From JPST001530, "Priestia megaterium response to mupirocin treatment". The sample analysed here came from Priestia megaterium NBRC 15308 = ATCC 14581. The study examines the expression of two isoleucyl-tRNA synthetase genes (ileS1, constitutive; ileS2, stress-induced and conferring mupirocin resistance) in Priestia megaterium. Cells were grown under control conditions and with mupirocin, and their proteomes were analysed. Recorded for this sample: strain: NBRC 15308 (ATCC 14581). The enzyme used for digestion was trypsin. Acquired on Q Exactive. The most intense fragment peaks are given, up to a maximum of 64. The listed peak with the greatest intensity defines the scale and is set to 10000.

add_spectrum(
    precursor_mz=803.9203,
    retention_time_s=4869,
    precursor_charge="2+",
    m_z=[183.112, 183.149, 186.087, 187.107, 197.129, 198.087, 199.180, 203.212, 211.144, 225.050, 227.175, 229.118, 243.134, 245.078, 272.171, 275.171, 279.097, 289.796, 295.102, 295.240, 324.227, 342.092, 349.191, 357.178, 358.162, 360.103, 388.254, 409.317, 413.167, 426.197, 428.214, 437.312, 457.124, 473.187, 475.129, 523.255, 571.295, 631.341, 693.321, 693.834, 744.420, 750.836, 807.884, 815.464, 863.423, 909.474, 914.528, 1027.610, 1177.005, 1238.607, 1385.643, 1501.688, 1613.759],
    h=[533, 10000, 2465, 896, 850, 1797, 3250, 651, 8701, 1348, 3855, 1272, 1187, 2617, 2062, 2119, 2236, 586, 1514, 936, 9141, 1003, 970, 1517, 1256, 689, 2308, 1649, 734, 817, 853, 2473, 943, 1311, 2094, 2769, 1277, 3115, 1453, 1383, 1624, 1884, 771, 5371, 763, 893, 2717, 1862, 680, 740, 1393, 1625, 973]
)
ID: ATYDELVAINEIGAK [99%]
PTMs: none; Calculated monoisotopic mass: 1605.8250 Da; Source protein: DNA ligase (ligA, A0A0B6AHU1); Species: Priestia megaterium; Observed mass: 1605.826 Da; Residues whose order the peaks leave open: A1-E5, N10-E11, G13-K15
Interpreted peaks: 275.171 -> y3; 388.254 -> y4; 631.341 -> y6; 744.420 -> y7; 815.464 -> y8; 863.423 -> b8; 914.528 -> y9; 1027.610 -> y10